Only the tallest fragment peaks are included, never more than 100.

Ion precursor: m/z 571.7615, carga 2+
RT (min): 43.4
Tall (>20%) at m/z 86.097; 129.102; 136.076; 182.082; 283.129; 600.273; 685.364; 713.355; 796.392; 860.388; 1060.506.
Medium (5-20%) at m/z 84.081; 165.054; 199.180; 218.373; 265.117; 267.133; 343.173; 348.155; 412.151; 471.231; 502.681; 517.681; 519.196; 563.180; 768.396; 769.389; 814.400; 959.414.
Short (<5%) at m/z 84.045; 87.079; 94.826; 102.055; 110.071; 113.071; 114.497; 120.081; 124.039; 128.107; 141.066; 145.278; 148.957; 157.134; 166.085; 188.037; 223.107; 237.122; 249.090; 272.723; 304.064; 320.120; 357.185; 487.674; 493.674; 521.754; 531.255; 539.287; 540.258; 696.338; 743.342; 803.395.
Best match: RADQELM[Oxidation]TY (high, 99%)
PTMs: oxidation on M7
Formula: C47H75N13O18S
Calculated monoisotopic mass: 1141.5074 Da
Precursor mass error: +0.9 ppm
Share of listed intensity explained: 65%
Cleavages seen: 6 of 8
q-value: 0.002
Species: Homo sapiens
Measured neutral mass: 1141.508 Da
Identified fragments: 713.36 b6; 600.27 b5; 86.10 imm L/I; 182.08 y1; 860.39 b7; 283.13 y2; 136.08 imm Y; 796.39 b7-CH4SO; 685.36 a6; 343.17 b3; 265.12 y2-H2O; 471.23 b4; 412.15 y3-H2O; 696.34 b6-NH3; 84.05 imm E-H2O; 357.19 b6 2+; 249.09 internal M[Oxidation]T; 102.06 imm E

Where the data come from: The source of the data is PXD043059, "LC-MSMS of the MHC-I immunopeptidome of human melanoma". This one is from Homo sapiens. Sample conditions: extract: MHC class I immunoprecipitated peptides. Data were acquired on peptides that had not been treated with a protease. Instrument used: orbitrap.